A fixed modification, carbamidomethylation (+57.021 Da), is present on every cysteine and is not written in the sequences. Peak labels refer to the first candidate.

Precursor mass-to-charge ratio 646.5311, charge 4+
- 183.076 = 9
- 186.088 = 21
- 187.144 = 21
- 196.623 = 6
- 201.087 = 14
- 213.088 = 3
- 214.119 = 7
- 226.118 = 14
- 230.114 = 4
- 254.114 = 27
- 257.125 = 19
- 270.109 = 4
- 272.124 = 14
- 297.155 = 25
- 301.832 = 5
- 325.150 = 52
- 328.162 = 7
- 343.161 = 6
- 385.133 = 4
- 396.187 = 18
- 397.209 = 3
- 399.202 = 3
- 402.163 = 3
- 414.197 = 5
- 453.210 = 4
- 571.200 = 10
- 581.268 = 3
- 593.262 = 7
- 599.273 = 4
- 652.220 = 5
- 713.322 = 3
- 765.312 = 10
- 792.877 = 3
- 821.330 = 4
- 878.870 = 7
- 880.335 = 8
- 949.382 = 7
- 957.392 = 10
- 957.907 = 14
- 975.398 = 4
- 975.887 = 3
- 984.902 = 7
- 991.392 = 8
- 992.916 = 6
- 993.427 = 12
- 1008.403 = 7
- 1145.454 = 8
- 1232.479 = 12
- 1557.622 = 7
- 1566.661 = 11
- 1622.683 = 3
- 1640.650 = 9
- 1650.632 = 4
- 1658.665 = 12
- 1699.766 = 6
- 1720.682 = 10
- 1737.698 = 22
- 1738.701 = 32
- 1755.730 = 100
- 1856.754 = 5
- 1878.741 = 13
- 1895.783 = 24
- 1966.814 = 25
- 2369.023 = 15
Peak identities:
| m/z | ion |
|---|---|
| 183.076 | b2-18 |
| 186.088 | internal GQ |
| 201.087 | b2 |
| 214.119 | internal AAA |
| 230.114 | internal AGT |
| 254.114 | b3-18 |
| 257.125 | internal AGQ |
| 272.124 | b3 |
| 325.150 | b4-18 |
| 328.162 | internal AAGQ |
| 343.161 | b4 |
| 396.187 | b5-18 |
| 414.197 | b5 |
| 453.210 | b6-18 |
| 581.268 | b7-18 |
| 599.273 | b7 |
| 652.220 | y7 |
| 765.312 | y8 |
| 821.330 | y16-17^2 |
| 880.335 | y9 |
| 957.392 | y19^2 |
| 991.392 | y10-17 |
| 992.916 | y20^2 |
| 1008.403 | y10 |
| 1145.454 | y11 |
| 1232.479 | y12 |
| 1557.622 | y15 |
| 1640.650 | y16-18 |
| 1658.665 | y16 |
| 1737.698 | y17-18 |
| 1738.701 | y17-17 |
| 1755.730 | y17 |
| 1856.754 | y18 |
| 1895.783 | y19-18 |
| 1966.814 | y20-18 |
Top candidate: EAAAAGQAGTPTTSHSHQDINGGPDGN plus a sodium ion in place of a proton (+21.982 Da), site not determined
Probability correct: 0.90

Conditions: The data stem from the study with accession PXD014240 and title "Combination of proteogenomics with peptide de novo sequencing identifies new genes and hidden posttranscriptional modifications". Sample species: Sordaria macrospora. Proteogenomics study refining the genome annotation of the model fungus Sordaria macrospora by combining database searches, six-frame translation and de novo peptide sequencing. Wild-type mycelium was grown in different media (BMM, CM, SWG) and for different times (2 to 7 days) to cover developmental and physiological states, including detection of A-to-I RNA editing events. Experimental condition: strain: R19027 (wild type); genotype: wild type; genome: PRJNA391581; material: mycelium; time: 7 days; medium: BMM liquid medium; method: trypsin digestion, pH 8. Enzyme used for proteolysis: trypsin.